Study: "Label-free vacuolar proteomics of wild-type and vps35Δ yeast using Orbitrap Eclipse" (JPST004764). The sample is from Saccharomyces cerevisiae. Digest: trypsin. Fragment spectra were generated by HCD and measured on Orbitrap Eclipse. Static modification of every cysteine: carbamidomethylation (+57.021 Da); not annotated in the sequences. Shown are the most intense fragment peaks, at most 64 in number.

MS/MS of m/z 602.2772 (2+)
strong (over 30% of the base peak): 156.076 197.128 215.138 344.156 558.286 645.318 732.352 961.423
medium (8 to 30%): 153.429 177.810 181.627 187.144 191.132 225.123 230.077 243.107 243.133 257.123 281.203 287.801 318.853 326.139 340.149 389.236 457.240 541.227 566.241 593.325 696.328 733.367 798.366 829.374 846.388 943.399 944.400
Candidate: ELDNSSTISTH, 99%
Molecular formula: C48H78N14O22
Monoisotopic mass: 1202.5415 Da
Share of listed intensity explained: 72%
Cleavages seen: 9 of 10
From protein: Glucose-6-phosphate isomerase (PGI1, P12709)
Taxon: Saccharomyces cerevisiae
Measured neutral mass: 1202.540 Da
Specificity: one end was not made by the enzyme
Annotation:
y3	344.156
a2	215.138
y9	961.423
y7	732.352
y6	645.318
y5	558.286
y1	156.076
y4	457.240
y8	846.388
b3-H2O	340.149
y2	257.123
b2-H2O	225.123
b2	243.133
b5-H2O	541.227
y9-NH3	944.400
y9-H2O	943.399
DN internal	230.077
y8-NH3	829.374